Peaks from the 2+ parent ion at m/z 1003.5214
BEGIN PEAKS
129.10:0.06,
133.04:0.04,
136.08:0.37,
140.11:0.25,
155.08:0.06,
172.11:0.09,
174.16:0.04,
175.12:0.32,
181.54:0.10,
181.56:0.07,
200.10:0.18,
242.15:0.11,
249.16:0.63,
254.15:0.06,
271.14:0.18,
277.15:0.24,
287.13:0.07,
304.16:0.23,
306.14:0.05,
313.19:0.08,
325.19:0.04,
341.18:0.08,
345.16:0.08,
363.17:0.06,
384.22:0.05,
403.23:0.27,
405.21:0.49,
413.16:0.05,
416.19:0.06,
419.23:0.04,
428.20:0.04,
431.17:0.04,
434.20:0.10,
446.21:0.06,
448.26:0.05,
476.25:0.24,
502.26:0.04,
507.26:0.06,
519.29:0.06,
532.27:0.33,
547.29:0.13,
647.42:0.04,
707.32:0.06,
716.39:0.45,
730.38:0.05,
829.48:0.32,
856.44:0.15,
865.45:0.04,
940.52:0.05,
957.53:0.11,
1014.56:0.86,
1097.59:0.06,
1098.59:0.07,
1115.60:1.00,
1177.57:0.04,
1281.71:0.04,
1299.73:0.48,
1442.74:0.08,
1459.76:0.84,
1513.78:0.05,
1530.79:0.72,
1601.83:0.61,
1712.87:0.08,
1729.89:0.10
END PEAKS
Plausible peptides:
1. YIQAAC[+57.0215]K[+56.0262]TGQIK[+56.0262]EVER | highly likely
Elemental formula: C87H144N24O28S | Precursor mass error: -1.0 ppm | Matched intensity: 90% | Residues whose order the peaks leave open: Y1-I2
Fragment annotation:
BEGIN PEAKS
129.10:0.06 "n/a",
133.04:0.04 "imm. C(cam)",
136.08:0.37 "imm. Y",
140.11:0.25 "n/a",
155.08:0.06 "n/a",
172.11:0.09 "internal QA-CO",
174.16:0.04 "n/a",
175.12:0.32 "y1",
181.54:0.10 "n/a",
181.56:0.07 "n/a",
200.10:0.18 "internal QA",
242.15:0.11 "internal IQ",
249.16:0.63 "a2",
254.15:0.06 "n/a",
271.14:0.18 "internal QAA",
277.15:0.24 "b2",
287.13:0.07 "y2-NH3",
304.16:0.23 "y2",
306.14:0.05 "n/a",
313.19:0.08 "internal IQA",
325.19:0.04 "n/a",
341.18:0.08 "n/a",
345.16:0.08 "internal C[+57.0215]K[+56.0262]",
363.17:0.06 "n/a",
384.22:0.05 "internal IQAA",
403.23:0.27 "y3",
405.21:0.49 "b3",
413.16:0.05 "n/a",
416.19:0.06 "internal AC[+57.0215]K[+56.0262]",
419.23:0.04 "n/a",
428.20:0.04 "internal C[+57.0215]K[+56.0262]T-H2O",
431.17:0.04 "internal QAAC[+57.0215]",
434.20:0.10 "n/a",
446.21:0.06 "internal C[+57.0215]K[+56.0262]T",
448.26:0.05 "a4",
476.25:0.24 "b4",
502.26:0.04 "n/a",
507.26:0.06 "n/a",
519.29:0.06 "a5",
532.27:0.33 "y4",
547.29:0.13 "b5",
647.42:0.04 "n/a",
707.32:0.06 "b6",
716.39:0.45 "y5",
730.38:0.05 "y11++",
829.48:0.32 "y6",
856.44:0.15 "y14-H2O++",
865.45:0.04 "y14++",
940.52:0.05 "y7-NH3",
957.53:0.11 "y7",
1014.56:0.86 "y8",
1097.59:0.06 "y9-H2O",
1098.59:0.07 "y9-H2O iso1",
1115.60:1.00 "y9",
1177.57:0.04 "b10",
1281.71:0.04 "y10-H2O",
1299.73:0.48 "y10",
1442.74:0.08 "y11-NH3",
1459.76:0.84 "y11",
1513.78:0.05 "y12-NH3",
1530.79:0.72 "y12",
1601.83:0.61 "y13",
1712.87:0.08 "y14-NH3",
1729.89:0.10 "y14"
END PEAKS

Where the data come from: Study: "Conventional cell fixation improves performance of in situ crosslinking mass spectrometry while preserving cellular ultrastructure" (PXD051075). The study's record names Escherichia coli and Homo sapiens. Recorded for this sample: strain: A549; material: cells; treatment: 4% formaldehyde fixation; dose: 1 mM labeling reagent; time: 30 min labeling; medium: Ham's F-12K with 10% FBS. The sample was digested using trypsin. Fragment spectra were generated by HCD and measured on Orbitrap Eclipse.